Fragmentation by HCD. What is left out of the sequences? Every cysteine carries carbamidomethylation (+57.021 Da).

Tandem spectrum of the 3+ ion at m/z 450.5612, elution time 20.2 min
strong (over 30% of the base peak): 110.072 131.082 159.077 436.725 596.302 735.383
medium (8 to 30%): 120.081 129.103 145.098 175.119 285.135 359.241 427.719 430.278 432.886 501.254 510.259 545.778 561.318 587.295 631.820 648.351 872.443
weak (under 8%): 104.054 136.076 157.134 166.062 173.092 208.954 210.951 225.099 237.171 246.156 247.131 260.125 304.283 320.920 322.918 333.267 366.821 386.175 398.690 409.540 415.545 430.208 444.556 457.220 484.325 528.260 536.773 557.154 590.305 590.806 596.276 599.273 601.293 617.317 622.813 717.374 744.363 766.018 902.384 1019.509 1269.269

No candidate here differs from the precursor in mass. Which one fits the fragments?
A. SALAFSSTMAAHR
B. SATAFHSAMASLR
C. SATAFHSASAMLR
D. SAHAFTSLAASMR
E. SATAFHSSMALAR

It is E, SATAFHSSMALAR.

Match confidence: secure
Annotation: 131.082: a2; 596.302: y11 2+; 735.383: y7; 110.072: Imm-H; 159.077: b2; 436.725: y8 2+; 648.351: y6; 510.259: y9 2+; 872.443: y8; 430.278: y4; 427.719: y8-H2O 2+; 545.778: y10 2+; 285.135: internal FH; 120.081: Imm-F; 359.241: y3; 561.318: y5; 587.295: y11-H2O 2+; 175.119: y1; 501.254: y9-H2O 2+; 631.820: y12 2+; 145.098: internal AT-CO; 173.092: internal AT; 457.220: internal TAFH; 622.813: y12-H2O 2+; 1019.509: y9; 246.156: y2; 536.773: y10-H2O 2+; 225.099: internal HS; 444.556: precursor-H2O 3+; 104.054: Imm-M; 717.374: y7-H2O; 386.175: b8-H2O 2+; 260.125: b3; 902.384: b9-H2O